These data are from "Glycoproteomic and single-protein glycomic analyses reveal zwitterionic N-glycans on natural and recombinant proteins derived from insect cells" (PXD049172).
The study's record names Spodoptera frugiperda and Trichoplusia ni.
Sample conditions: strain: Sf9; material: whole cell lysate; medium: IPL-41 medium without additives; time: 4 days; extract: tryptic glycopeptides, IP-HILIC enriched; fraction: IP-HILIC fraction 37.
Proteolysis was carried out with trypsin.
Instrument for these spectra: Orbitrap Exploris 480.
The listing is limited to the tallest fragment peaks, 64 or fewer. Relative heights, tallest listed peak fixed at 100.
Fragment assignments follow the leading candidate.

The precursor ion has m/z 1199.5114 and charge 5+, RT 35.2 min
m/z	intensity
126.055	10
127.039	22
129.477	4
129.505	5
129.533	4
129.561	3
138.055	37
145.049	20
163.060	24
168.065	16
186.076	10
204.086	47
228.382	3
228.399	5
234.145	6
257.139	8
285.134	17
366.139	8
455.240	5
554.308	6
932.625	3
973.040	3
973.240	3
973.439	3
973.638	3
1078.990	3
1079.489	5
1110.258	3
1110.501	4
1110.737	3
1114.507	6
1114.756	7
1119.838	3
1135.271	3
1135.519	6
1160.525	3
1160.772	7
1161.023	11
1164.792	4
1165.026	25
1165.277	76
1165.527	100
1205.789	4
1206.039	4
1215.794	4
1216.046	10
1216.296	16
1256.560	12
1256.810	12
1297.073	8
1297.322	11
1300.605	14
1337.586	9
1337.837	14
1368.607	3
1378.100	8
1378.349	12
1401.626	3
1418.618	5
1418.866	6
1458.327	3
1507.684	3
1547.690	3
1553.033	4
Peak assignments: nothing assigned
Best match: no confident match